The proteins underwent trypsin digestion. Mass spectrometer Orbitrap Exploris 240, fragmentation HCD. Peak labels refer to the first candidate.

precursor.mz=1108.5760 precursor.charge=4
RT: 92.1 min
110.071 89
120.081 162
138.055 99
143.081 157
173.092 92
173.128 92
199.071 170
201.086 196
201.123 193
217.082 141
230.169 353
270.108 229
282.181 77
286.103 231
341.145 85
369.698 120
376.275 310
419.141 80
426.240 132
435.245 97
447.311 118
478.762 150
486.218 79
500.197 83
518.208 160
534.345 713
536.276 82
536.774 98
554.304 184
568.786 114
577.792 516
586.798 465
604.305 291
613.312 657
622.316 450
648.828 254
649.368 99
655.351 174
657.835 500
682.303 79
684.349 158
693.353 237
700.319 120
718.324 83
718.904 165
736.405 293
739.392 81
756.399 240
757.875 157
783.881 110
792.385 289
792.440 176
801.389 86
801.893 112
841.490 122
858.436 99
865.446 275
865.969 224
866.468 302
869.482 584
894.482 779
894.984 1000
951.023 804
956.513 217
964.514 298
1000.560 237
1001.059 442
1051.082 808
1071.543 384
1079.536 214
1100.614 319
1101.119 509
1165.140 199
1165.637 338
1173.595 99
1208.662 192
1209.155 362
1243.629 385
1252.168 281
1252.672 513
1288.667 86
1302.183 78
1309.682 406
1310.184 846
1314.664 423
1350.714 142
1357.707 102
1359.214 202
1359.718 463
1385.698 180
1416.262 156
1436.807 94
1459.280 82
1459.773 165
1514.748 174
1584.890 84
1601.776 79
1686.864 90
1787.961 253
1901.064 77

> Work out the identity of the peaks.
120.081	Imm-F
143.081	internal AA
173.092	internal AT
173.128	internal LS-CO
199.071	internal DT-H2O
201.086	internal AE
201.123	internal LS
217.082	internal DT
230.169	cleaved tag
369.698	b8-H2O++
376.275	y1
419.141	internal DSSE
426.240	b9-H2O++
435.245	b9++
447.311	y2
478.762	b10++
534.345	y3
536.276	b11++
536.774	b11++ iso1
554.304	b6
577.792	b12-H2O++
586.798	b12++
613.312	b13-H2O++
622.316	b13++
648.828	b14-H2O++
649.368	y4
655.351	b7
657.835	b14++
684.349	b15-H2O++
693.353	b15++
718.904	y9++
736.405	y5
756.399	b8
757.875	b16++
792.385	b17-H2O++
792.440	y10++
801.389	b17++
801.893	b17++ iso1
841.490	a9
865.446	y6
865.969	y11++
866.468	y11++ iso1
869.482	b9
894.482	y12++
894.984	y12++ iso1
951.023	y13++
956.513	b10
964.514	y7
1000.560	y14++
1001.059	y14++ iso1
1051.082	y15++
1071.543	b11
1079.536	y8
1100.614	y16++
1101.119	y16++ iso1
1165.140	y17++
1165.637	y17++ iso1
1208.662	y18++
1209.155	y18++ iso1
1243.629	b13
1252.168	y19++
1252.672	y19++ iso1
1309.682	y20++
1310.184	y20++ iso1
1314.664	b14
1350.714	y21-NH3++
1357.707	a15
1359.214	y21++
1359.718	y21++ iso1
1385.698	b15
1436.807	y9
1459.280	y23++
1459.773	y23++ iso1
1514.748	b16
1601.776	b17
1787.961	y12

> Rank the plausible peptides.
- RTGPAATTLSDTAAAESLVDSSEVTVIGFFK(tmt)DVESDSAK(tmt), 99%

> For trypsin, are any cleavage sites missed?
2, after R1 and K31.

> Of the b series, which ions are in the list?
b6, b7, b8, b9, b10, b11, b12, b13, b14, b15, b16 and b17.

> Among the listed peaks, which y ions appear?
y1, y2, y3, y4, y5, y6, y7, y8, y9, y10, y11, y12, y13, y14, y15, y16, y17, y18, y19, y20, y21 and y23.

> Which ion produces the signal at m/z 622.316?
The peak at m/z 622.316 comes from b13++, that is, the first 13 residues (RTGPAATTLSDTA), charge 2+.